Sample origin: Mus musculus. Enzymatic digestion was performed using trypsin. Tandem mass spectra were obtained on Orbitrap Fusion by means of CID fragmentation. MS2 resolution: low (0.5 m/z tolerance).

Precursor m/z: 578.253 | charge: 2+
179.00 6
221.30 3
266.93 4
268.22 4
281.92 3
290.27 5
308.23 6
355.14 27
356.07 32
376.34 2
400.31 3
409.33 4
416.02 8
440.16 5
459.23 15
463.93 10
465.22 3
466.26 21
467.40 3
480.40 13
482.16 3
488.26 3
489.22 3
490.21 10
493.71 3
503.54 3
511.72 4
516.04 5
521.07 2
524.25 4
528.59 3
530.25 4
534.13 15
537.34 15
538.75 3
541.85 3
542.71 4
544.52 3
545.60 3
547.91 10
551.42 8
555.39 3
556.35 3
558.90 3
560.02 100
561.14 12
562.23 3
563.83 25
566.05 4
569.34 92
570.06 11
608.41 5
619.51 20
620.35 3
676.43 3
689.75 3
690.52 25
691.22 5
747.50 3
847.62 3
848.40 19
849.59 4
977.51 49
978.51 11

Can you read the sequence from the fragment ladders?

The neutral mass is 1154.491 Da for the 2+ precursor at m/z 578.253.

y series, C-terminal end first, starting from the mass of water plus a proton (19.018):
y1 179.00: +159.98 = C(+57.02)
y2 308.23: +129.23 = E
y3 409.33: +101.10 = T
y4 466.26: +56.93 = G
y5 537.34: +71.08 = A
y6 608.41: +71.07 = A
Last y -> MH+ (whole peptide): 547.09 = an unread stretch

b-ion ladder, read starting at the N-terminus, from a single proton (1.007):
b 619.51: +618.50 = an unread stretch
b 690.52: +71.01 = A
b 747.50: +56.98 = G
b 848.40: +100.90 = T
b 977.51: +129.11 = E
How far from the last b ion to MH+ minus water? 159.98 = C(+57.02)

So far the sequence reads [547.09 Da]AAGTEC(cam), with masses in place of the unread parts.

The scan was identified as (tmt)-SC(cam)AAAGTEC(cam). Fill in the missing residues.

547.09: (tmt)-SC(cam)A, 547.263 by calculation
Peptide mass: 1154.490 Da (calculated).

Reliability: almost certain
Annotation: 179.00 -> y(1), 308.23 -> y(2), 409.33 -> y(3), 466.26 -> y(4), 537.34 -> y(5), 608.41 -> y(6), 619.51 -> b(4), 690.52 -> b(5), 747.50 -> b(6), 848.40 -> b(7), 977.51 -> b(8), 290.27 -> y(2)-H2O, 459.23 -> b(2)-H2O, 530.25 -> b(3)-H2O, 569.34 -> precursor-H2O²⁺, 467.40 -> y(4) M+1, 620.35 -> b(4) M+1, 849.59 -> b(7) M+1, 978.51 -> b(8) M+1